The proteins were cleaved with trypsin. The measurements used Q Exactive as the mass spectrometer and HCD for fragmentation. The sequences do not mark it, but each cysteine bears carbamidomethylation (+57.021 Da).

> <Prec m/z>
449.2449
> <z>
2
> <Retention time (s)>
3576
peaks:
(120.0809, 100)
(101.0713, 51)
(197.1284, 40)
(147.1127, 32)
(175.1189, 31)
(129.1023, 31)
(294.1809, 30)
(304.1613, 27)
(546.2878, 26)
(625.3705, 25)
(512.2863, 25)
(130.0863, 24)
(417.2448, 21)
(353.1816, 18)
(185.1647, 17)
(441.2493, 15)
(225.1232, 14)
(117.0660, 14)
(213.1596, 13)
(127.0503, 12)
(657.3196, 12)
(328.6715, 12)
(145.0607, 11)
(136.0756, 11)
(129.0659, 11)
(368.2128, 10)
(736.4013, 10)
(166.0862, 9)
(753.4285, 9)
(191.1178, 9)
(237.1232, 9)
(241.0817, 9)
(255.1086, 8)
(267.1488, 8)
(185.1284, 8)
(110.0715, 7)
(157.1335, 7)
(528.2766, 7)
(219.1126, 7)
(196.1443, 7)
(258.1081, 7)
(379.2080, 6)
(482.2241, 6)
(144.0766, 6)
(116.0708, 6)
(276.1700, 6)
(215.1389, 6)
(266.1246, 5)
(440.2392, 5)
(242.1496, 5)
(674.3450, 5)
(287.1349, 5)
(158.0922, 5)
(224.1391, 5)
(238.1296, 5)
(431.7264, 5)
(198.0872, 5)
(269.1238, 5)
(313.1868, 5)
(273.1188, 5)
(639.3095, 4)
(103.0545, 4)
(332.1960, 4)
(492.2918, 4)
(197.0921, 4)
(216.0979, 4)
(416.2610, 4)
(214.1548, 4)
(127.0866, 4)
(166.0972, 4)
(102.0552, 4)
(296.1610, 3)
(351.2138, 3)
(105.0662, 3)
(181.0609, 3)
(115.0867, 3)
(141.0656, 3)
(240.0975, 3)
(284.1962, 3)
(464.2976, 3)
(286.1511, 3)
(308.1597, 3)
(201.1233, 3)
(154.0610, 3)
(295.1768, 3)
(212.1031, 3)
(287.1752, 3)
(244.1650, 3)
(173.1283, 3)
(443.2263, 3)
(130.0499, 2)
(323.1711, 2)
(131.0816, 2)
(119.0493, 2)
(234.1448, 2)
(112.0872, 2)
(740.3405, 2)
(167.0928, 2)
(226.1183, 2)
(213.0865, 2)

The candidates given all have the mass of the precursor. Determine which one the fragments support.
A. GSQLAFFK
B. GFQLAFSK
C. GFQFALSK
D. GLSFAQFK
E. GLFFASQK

Choice A (GSQLAFFK). b and y ions matched: 9 for A, 2 for B, 2 for C, 2 for D and 1 for E.

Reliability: 0.99
Fragment ions: 101.0713 = Imm-Q, 117.0660 = a2, 120.0809 = Imm-F, 127.0503 = b2-H2O, 129.1023 = y1-H2O, 130.0863 = y1-NH3, 145.0607 = b2, 147.1127 = y1, 255.1086 = b3-H2O, 273.1188 = b3, 276.1700 = y2-H2O, 294.1809 = y2, 313.1868 = y5++, 332.1960 = internal LAF, 440.2392 = prec-H2O++, 441.2493 = y3, 512.2863 = y4, 625.3705 = y5, 736.4013 = y6-NH3, 753.4285 = y6